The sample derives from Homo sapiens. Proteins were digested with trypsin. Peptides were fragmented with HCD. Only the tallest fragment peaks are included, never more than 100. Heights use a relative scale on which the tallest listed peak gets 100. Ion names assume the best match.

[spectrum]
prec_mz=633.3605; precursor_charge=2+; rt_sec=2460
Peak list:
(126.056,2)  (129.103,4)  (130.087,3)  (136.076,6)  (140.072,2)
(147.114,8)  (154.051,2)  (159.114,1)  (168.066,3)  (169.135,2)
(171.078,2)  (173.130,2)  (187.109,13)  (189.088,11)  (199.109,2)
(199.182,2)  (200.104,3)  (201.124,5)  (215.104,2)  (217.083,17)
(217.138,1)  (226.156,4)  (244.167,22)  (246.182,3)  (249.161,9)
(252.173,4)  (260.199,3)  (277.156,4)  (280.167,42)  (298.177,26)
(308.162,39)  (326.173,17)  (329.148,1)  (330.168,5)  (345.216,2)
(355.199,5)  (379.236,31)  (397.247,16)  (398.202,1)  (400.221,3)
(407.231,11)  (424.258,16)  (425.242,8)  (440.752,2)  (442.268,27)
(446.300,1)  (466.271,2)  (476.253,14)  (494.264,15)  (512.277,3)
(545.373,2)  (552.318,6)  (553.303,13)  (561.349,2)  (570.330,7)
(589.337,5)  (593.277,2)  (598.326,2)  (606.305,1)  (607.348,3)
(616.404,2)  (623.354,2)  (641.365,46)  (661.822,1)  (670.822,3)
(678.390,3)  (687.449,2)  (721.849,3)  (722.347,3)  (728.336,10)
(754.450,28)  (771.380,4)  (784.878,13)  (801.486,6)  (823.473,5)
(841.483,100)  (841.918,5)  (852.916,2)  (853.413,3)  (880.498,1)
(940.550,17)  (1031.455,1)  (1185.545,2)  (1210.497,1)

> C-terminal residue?
Lysine, K.

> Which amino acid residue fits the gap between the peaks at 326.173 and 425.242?
The gap comes to 99.069. The residue that fits is valine (V), residue mass 99.068.

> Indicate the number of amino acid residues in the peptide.
It contains 12 residues.

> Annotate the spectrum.
y1-H2O at 129.10, y1-NH3 at 130.09, y1 at 147.11, VS-CO internal at 159.11, SL-CO internal at 173.13, VS internal at 187.11, PT internal at 199.11, AQ internal at 200.10, SL internal at 201.12, y2-H2O at 226.16, y2 at 244.17, a3 at 298.18, b3-H2O at 308.16, b3 at 326.17, y3 at 345.22, a4 at 397.25, AQPT internal at 398.20, SLAQ internal at 400.22, b4-H2O at 407.23, y4-H2O at 424.26, b4 at 425.24, y4 at 442.27, b5-H2O at 494.26, b5 at 512.28, y5-H2O at 552.32, y5-NH3 at 553.30, y5 at 570.33, b6-H2O at 607.35, y6-H2O at 623.35, y6 at 641.37, b7-H2O at 678.39, y7 at 754.45, y8-H2O at 823.47, y8 at 841.48, y9 at 940.55

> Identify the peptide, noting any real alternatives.
[Gln->pyro-Glu]-QTLVSLAQPTPK
Estimated confidence: almost certain
Alternative assignments: none

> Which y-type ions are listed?
y1, y2, y3, y4, y5, y6, y7, y8 and y9.

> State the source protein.
Nuclear receptor subfamily 2 group E member 1 (NR2E1, Q9Y466), residues 154 to 165.

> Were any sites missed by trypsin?
Missed cleavages: none.